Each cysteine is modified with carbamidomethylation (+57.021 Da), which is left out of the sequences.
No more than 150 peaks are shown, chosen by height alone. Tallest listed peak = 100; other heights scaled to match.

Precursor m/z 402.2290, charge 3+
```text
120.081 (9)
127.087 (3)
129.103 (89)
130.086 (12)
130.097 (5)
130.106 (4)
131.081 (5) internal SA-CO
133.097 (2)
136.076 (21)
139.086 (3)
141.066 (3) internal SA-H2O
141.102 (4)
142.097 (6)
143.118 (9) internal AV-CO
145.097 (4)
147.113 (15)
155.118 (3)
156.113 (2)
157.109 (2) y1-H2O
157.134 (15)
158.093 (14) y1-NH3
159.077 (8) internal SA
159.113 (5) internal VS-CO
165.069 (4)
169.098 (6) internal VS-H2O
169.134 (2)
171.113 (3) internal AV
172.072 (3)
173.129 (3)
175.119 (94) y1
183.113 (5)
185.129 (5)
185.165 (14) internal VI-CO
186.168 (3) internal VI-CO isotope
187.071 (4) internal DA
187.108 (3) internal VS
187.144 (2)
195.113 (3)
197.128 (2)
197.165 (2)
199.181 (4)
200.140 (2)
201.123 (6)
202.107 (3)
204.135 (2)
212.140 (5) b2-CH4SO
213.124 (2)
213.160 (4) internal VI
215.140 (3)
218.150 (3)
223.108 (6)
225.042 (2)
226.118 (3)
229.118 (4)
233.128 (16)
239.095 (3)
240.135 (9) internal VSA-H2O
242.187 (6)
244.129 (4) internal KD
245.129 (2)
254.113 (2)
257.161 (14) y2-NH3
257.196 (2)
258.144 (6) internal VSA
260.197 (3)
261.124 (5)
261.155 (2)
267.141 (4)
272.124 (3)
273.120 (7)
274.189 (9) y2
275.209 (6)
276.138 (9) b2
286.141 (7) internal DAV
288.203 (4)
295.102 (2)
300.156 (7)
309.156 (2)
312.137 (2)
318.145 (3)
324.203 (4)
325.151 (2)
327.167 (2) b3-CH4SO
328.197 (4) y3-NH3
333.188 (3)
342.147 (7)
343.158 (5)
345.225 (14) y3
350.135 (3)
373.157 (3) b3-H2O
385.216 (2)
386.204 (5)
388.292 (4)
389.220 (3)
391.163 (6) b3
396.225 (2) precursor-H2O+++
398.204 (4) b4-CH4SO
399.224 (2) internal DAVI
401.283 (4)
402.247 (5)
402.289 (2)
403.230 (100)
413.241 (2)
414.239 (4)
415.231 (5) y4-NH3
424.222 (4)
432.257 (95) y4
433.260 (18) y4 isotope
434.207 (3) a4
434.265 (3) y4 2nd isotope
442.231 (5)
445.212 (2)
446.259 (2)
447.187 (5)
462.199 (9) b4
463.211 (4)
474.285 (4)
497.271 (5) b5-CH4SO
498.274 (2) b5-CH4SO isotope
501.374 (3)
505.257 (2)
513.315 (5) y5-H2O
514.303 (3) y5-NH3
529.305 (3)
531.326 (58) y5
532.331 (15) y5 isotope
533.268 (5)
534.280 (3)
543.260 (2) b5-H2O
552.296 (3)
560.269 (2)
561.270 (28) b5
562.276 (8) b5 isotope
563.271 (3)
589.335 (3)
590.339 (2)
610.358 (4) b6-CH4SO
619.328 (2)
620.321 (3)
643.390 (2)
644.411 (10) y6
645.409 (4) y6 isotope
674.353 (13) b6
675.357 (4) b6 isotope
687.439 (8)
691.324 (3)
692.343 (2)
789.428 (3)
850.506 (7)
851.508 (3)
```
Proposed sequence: M(+15.99)KDAVIVSAVR
Posterior probability: 99%
Competing matches: -
Mods: oxidation on M1; Formula: C51H93N15O16S; Calculated mass: 1203.6645 Da; Mass error: +0.5 ppm; Explained intensity: 49%

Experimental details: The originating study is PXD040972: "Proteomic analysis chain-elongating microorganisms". The sample: organism: Clostridium kluyveri-dominated enrichment culture; material: cell pellet; medium: mineral medium. Protease used: trypsin. Acquisition: HCD on Q Exactive.